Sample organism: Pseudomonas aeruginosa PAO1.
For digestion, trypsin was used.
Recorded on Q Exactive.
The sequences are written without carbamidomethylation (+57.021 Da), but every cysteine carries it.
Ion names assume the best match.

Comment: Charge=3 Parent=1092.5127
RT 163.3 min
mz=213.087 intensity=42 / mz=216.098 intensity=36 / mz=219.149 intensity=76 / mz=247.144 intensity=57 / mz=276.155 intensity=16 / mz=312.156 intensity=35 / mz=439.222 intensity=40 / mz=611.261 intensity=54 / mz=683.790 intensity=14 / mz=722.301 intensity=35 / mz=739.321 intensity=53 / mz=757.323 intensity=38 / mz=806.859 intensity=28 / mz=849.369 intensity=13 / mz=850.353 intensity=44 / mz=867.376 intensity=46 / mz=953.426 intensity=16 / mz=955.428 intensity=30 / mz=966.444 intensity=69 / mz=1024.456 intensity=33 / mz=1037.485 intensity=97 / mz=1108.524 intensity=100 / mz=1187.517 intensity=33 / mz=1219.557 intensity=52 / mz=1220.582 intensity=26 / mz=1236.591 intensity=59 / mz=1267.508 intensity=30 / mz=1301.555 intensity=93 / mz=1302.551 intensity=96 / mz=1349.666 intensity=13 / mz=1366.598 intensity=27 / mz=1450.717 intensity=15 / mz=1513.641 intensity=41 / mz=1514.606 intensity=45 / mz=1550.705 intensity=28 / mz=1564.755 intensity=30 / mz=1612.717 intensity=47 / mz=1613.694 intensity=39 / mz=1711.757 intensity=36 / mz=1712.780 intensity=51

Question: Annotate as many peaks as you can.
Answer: {"y2+": 276.155, "y3+": 439.222, "y5+": 611.261, "y6+": 739.321, "y7+": 867.376, "y8+": 966.444, "y9+": 1037.485, "y10+": 1108.524, "y11+": 1236.591, "y12+": 1349.666, "y13+": 1450.717, "y14+": 1564.755, "b2+": 247.144, "b8+": 953.426, "b9+": 1024.456, "b10+": 1187.517, "b11+": 1301.555, "b13+": 1513.641, "b13++": 757.323, "b14+": 1612.717, "b14++": 806.859, "b15+": 1711.757, "y6-NH3+": 722.301, "y7-H2O+": 849.369, "y7-NH3+": 850.353, "y11-NH3+": 1219.557, "b17-NH3++": 955.428, "a2+": 219.149, "int(PD)": 213.087, "int(NT)": 216.098, "int(PDV)": 312.156, "b11+ isotope": 1302.551}

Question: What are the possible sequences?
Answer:
- FVYGGEYHAYNPDVVNTLQAAVQQGDYEK (99%)

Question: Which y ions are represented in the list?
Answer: y2, y3, y5, y6, y7, y8, y9, y10, y11, y12, y13 and y14.

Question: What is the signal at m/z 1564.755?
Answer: m/z 1564.755 is assigned as y14+, that is, the last 14 residues (NTLQAAVQQGDYEK), charge 1+.

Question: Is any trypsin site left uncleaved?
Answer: None present.

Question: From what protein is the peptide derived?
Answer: Glutamate synthase [NADPH] large chain (gltB, Q9HUD5), residues 785 to 813.